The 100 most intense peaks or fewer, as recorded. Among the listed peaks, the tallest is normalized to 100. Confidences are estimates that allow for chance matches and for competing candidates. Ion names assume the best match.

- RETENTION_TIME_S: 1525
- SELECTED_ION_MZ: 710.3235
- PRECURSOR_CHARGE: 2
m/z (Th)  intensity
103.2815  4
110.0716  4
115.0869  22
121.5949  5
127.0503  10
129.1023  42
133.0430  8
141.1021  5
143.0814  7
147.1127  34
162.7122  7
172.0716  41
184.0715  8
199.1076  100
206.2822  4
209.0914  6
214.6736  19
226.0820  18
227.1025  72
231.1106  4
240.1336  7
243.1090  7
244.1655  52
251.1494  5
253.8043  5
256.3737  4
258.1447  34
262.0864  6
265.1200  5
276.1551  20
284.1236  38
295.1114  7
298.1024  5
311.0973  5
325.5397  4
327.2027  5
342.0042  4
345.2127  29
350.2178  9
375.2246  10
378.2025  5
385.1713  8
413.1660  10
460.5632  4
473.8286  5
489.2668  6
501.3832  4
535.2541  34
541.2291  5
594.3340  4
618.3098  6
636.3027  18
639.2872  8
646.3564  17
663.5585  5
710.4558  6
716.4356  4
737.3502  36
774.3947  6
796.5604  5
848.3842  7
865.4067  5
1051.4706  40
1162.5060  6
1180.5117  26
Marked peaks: y1 = 147.1127, y2 = 276.1551, y3 = 375.2246, y4 = 535.2541, y5 = 636.3027, y6 = 737.3502, y7 = 865.4067, y9 = 1051.4706, y10 = 1180.5117, y11²⁺ = 639.2872, b2 = 143.0814, b3 = 240.1336, y1-H2O = 129.1023, y2-H2O = 258.1447, y7-NH3 = 848.3842, y10-H2O = 1162.5060, a2 = 115.0869, internal-PEG = 284.1236, internal-PEGE = 413.1660, internal-PEGEQ = 541.2291, imm C(cam) = 133.0430
Putative IDs:
#1 AAPEGEQTTC(+57.02)VEK [high]
Chemical formula: C57H94N16O24S; Cleavages seen: 10 of 12; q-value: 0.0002; Protein: ATP-dependent RNA helicase HAS1 (HAS1, Q03532); Position in protein: 31-43; Measured neutral mass: 1418.632 Da; Order not shown by the fragments: G5-E6

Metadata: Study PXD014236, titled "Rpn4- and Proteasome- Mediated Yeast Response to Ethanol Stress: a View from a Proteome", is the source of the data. Source species: Saccharomyces cerevisiae. Enzyme: trypsin. Acquisition instrument: Q Exactive HF.